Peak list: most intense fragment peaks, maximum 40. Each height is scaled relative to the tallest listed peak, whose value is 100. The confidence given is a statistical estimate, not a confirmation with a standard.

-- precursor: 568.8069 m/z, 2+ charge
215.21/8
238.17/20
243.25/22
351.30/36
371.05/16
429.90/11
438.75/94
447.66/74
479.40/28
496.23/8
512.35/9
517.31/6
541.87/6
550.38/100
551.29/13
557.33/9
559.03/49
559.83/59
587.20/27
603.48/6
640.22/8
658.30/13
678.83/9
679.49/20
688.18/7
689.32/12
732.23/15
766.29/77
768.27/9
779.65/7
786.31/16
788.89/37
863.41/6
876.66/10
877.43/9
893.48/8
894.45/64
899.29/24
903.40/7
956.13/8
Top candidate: LEQSEAQLGR(+6) - almost certain, 99%
Modified residues: a heavy SILAC label on R10
Formula: C40[13C]6H79N15O18
Calculated monoisotopic mass: 1135.5929 Da
Error: +5.6 ppm
Matched intensity: 67%
Bonds covered: 8 of 9
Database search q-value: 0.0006
Protein's organism: Mus musculus
Neutral mass: 1135.599 Da
Matched peaks: y2 = 238.17, y3 = 351.30, y4 = 479.40, y5 = 550.38, y6 = 679.49, y7 = 766.29, y8 = 894.45, y8++ = 447.66, y9++ = 512.35, b2 = 243.25, b3 = 371.05, b5 = 587.20, b6 = 658.30, b7 = 786.31, b8 = 899.29, b6-H2O = 640.22, b7-H2O = 768.27, a2 = 215.21, prec-H2O++ = 559.83, y5 iso1 = 551.29

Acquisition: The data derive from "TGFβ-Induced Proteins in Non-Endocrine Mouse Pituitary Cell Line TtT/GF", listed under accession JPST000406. Taxonomy: Mus musculus. Sample details: strain: TtT/GF; material: cultured cells; silac mix: vehicle (light) and SB431542 TGFβ receptor I inhibitor (heavy); fraction: fraction 3. Proteolysis: trypsin. Data acquired on LTQ Orbitrap. The fragment scans are low resolution (about ±0.5 m/z).